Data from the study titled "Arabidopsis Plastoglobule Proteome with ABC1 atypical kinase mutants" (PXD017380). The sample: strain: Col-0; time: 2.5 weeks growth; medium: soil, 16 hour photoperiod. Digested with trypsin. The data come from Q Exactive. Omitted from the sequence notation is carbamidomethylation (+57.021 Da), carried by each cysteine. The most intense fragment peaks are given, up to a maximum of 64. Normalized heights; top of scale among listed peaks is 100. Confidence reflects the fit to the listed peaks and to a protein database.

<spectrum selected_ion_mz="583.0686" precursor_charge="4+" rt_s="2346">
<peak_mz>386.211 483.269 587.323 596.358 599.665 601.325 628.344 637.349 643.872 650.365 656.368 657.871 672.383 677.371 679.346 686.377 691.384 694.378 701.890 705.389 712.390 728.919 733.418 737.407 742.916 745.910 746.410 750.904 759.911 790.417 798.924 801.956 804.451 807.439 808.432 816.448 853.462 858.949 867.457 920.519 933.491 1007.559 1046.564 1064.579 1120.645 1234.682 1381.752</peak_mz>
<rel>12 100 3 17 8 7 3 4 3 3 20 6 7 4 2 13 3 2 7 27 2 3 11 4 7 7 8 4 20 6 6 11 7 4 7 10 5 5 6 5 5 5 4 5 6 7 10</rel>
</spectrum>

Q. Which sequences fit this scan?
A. TNFGIGHSIKDLLEAHIPPGGR - 0.99

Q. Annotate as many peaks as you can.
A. [(386.211, "y4"), (483.269, "y5"), (596.358, "y6"), (599.665, "y17^3"), (637.349, "y18^3"), (656.368, "y19^3"), (701.890, "y13^2"), (705.389, "y20^3"), (733.418, "y7"), (790.417, "b15-17^2"), (798.924, "b15^2"), (801.956, "y15^2"), (804.451, "y8"), (858.949, "b16-17^2"), (867.457, "b16^2"), (933.491, "y9"), (1046.564, "y10")]

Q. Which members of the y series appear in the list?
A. y4, y5, y6, y7, y8, y9, y10, y13, y15, y17, y18, y19 and y20.

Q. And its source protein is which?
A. Photosystem I P700 chlorophyll a apoprotein A2 (psaB, P56767), residues 293 to 314; number of other genes with the same peptide: 1.